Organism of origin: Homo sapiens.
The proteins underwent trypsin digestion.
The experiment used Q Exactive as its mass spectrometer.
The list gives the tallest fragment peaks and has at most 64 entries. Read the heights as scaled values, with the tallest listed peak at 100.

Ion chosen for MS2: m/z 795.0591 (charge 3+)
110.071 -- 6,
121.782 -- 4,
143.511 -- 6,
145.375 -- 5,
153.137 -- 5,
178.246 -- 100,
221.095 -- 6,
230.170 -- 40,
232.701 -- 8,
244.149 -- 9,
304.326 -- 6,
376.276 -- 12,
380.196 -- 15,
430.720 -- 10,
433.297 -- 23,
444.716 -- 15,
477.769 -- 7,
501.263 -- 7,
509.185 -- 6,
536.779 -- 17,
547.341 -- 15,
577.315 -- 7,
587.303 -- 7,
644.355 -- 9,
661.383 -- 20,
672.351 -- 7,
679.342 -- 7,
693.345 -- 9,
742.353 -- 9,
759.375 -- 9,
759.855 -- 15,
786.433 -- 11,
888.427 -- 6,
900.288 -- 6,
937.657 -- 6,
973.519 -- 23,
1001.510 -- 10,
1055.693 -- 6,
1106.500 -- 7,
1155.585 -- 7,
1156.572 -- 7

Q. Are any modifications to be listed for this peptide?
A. The answer is yes: a TMT 6/10/11-plex tag on the N-terminus, oxidation on M9, carbamidomethylation on C11 and a TMT 6/10/11-plex tag on K16.

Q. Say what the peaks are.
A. 230.170 = whole tag; 376.276 = y1; 380.196 = b4(2+); 433.297 = y2; 444.716 = b5(2+); 501.263 = b6(2+); 536.779 = b7(2+); 547.341 = y3; 587.303 = b8(2+); 644.355 = b3; 661.383 = y4; 742.353 = b4-17; 759.375 = b4; 888.427 = b5; 973.519 = a6; 1001.510 = b6; 1155.585 = b8-18; 1156.572 = b8-17

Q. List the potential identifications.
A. (+229.16)-EREDEIATM(+15.99)EC(+57.02)INNGK(+229.16)
Posterior probability: 99%

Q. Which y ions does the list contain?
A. y1, y2, y3 and y4.

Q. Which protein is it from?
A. 4-trimethylaminobutyraldehyde dehydrogenase (ALDH9A1, P49189), residues 86 to 101.

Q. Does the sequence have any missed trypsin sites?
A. The chain stayed uncut after R2, which makes 1.

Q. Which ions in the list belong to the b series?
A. b3, b4, b5, b6, b7 and b8.